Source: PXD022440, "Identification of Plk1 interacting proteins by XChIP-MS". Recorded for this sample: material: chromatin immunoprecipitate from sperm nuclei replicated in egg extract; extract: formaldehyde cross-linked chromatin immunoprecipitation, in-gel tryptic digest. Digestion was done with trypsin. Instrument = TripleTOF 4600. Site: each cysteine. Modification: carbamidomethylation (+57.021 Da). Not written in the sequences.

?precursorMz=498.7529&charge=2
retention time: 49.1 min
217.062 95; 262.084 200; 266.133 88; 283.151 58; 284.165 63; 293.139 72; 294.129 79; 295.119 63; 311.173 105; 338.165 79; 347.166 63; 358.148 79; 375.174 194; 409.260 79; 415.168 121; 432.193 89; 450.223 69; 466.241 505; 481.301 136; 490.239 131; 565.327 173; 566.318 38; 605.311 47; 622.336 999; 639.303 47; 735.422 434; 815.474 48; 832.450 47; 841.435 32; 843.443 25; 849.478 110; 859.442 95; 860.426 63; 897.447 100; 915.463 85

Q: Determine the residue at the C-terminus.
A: The residue is arginine (R).

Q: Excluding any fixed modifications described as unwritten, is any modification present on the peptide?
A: Yes, it is modified: oxidation on M1.

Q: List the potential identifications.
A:
  M[+15.9949]NLGVGAYR (confident)

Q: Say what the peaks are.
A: {"b2+": 262.084, "b3-CH4SO+": 311.173, "b3-NH3+": 358.148, "b3+": 375.174, "b4-NH3+": 415.168, "b4+": 432.193, "y4+": 466.241, "precursor-NH3++": 490.239, "y6-NH3+": 605.311, "y6+": 622.336, "y7+": 735.422, "y8-NH3+": 832.450, "y8+": 849.478}

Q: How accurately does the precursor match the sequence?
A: Calc. m/z 498.7502, error +5.4 ppm.